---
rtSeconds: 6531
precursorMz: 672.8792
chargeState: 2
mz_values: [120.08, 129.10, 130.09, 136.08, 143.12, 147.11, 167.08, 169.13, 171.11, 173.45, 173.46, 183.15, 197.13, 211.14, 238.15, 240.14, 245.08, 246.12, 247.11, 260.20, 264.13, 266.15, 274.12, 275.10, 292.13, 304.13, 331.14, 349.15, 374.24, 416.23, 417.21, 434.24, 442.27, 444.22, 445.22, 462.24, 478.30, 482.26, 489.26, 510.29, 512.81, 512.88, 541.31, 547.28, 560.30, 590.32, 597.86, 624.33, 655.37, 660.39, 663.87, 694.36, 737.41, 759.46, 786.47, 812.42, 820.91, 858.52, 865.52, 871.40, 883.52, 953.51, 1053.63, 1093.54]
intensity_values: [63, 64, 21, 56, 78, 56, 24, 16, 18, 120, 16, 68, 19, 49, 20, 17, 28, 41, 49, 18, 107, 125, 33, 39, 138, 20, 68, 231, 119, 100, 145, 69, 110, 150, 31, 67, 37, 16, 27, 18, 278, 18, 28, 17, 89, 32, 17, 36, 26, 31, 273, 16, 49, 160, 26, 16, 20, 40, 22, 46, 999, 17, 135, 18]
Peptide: QYGIPIIADGGIK
Confidence: 99%
Not ruled out: nothing close
Formula: C62H101N15O18; Theoretical neutral mass: 1343.7449 Da; Precursor error: -0.8 ppm; Matched intensity: 64%; Backbone bonds with an ion: 9 of 12; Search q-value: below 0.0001; Neutral mass: 1343.744 Da; Order not shown by the fragments: Q1-Y2
Fragment assignments: {"129.10": "y1-H2O", "130.09": "y1-NH3", "136.08": "immonium Y", "143.12": "int(GI-CO)", "147.11": "y1", "171.11": "int(GI)", "183.15": "int(IP-CO)", "211.14": "int(IP)", "260.20": "y2", "264.13": "a2", "274.12": "b2-H2O", "275.10": "b2-NH3", "292.13": "b2", "331.14": "b3-H2O", "349.15": "b3", "374.24": "y4", "434.24": "a4", "442.27": "y9^2", "444.22": "b4-H2O", "462.24": "b4", "489.26": "y5", "510.29": "int(PIIAD)", "560.30": "y6", "663.87": "precursor-H2O^2", "786.47": "y8", "883.52": "y9", "953.51": "b9-H2O", "1053.63": "y11"}

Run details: Sample details: material: cell lysate; treatment: vehicle (DMSO); time: 4 h. The protease here was trypsin. Acquisition instrument: Orbitrap Fusion.